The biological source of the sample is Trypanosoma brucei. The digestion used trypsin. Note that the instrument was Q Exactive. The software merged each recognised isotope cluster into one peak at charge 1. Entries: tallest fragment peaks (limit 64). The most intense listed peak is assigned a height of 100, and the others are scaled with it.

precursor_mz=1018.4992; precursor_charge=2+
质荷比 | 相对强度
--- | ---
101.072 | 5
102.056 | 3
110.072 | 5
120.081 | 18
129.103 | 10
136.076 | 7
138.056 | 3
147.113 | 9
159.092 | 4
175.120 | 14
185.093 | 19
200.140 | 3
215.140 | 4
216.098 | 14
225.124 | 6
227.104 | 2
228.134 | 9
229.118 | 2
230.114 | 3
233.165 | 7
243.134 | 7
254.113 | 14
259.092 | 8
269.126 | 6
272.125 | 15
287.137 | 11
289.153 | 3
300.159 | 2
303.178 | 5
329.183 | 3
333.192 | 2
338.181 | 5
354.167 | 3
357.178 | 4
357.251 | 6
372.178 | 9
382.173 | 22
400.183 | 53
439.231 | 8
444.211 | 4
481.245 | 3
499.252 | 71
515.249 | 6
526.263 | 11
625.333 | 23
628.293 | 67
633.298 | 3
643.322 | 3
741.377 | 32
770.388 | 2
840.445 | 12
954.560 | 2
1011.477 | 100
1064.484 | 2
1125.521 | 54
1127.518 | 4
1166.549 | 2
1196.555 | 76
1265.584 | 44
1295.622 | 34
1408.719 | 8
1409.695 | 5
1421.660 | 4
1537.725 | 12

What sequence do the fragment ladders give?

The precursor ion at m/z 1018.4992 carries charge 2+, so its neutral mass is 2034.984 Da.

y fragments, read from the C-terminus, starting with one water and one proton (19.018):
y1 175.120: +156.102 = R
y2 338.181: +163.061 = Y
y3 439.231: +101.050 = T
y4 526.263: +87.032 = S
y5 625.333: +99.070 = V
y ion 1011.477: +386.144 = a gap, not read here
y ion 1125.521: +114.044 = N
y ion 1196.555: +71.034 = A
y ion 1295.622: +99.067 = V
y ion 1408.719: +113.097 = L/I
From the final y ion to the full peptide (MH+): 627.27 = a gap, not read here

The b ions, taken from the N-terminus, build up from a proton (1.007):
b2 185.093: +184.086 = perhaps P + S (order unknown)
b3 272.125: +87.032 = S
b4 400.183: +128.058 = Q
b5 499.252: +99.069 = V
b6 628.293: +129.041 = E
b7 741.377: +113.084 = L/I
b8 840.445: +99.068 = V

The steps fix {184.086}SQVELVAN{386.144}VSTYR, where a mass stands for residues that they leave open. L = Leu or Ile.

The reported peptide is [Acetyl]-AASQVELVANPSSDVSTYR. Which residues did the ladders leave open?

[Acetyl]-AA accounts for the 184.086 gap (calc. 184.085).
PSSD accounts for the 386.144 gap (calc. 386.144).
The whole peptide comes to 2034.986 Da, against 2034.984 measured.

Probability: 99%
Peak assignments:
  175.12 y1
  338.18 y2
  439.23 y3
  526.26 y4
  625.33 y5
  1011.48 y9
  1125.52 y10
  1196.56 y11
  1295.62 y12
  1408.72 y13
  185.09 b2
  272.13 b3
  400.18 b4
  499.25 b5
  628.29 b6
  741.38 b7
  840.45 b8
  254.11 b3-H2O
  382.17 b4-H2O
  481.25 b5-H2O
  200.14 internal QV-CO
  215.14 internal EL-CO
  216.10 internal SQ
  225.12 internal EL-H2O
  228.13 internal QV
  229.12 internal VE
  243.13 internal EL
  269.13 internal ASQ-H2O
  287.14 internal ASQ
  357.18 internal QVE
  444.21 internal SQVE
  101.07 Imm-Q
  102.06 Imm-E
  136.08 Imm-Y